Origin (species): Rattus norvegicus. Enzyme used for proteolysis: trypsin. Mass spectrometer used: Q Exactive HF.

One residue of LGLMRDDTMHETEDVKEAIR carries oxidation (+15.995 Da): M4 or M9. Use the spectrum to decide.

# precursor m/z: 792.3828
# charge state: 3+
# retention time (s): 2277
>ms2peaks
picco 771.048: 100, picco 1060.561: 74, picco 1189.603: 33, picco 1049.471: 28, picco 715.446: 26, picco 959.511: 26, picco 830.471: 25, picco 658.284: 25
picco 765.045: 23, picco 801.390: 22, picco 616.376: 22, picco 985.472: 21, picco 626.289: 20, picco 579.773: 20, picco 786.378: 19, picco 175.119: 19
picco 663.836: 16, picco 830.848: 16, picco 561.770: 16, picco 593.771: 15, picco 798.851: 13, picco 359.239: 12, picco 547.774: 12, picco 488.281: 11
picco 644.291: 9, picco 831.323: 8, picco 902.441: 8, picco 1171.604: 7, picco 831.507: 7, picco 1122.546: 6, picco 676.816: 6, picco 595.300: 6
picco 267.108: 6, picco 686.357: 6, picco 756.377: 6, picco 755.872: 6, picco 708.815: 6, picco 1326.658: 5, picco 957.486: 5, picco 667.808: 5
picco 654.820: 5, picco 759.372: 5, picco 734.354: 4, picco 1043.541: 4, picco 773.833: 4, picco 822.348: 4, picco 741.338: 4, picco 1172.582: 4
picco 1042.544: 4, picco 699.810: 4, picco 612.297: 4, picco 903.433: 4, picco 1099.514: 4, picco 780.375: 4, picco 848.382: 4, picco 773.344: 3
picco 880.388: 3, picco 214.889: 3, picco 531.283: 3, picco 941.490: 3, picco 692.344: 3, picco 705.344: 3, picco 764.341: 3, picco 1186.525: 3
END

When tested against b6 at 686.357, b7 at 801.390 and b8 at 902.441, the placement at M9 holds and the placement at M4 does not. Answer: M9 (LGLMRDDTM[Oxidation]HETEDVKEAIR).

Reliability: 99%
Identified fragments: 771.048 parent-CH4SO^3, 1060.561 y9, 1189.603 y10, 1049.471 b9, 715.446 y6, 959.511 y8, 830.471 y7, 658.284 b11^2, 801.390 b7, 616.376 y5, 985.472 b9-CH4SO, 786.378 parent-H2O^3, 175.119 y1, 663.836 y11^2, 830.848 b14^2, 593.771 b10^2, 359.239 y3, 488.281 y4, 902.441 b8, 1171.604 y10-H2O, 595.300 y10^2, 267.108 internal HE, 686.357 b6, 708.815 b12^2, 1326.658 y11, 654.820 y11-H2O^2, 1043.541 y9-NH3, 1172.582 y10-NH3, 1042.544 y9-H2O, 699.810 b12-H2O^2, 773.344 b13^2, 880.388 b15^2, 941.490 y8-H2O, 764.341 b13-H2O^2, 1186.525 b10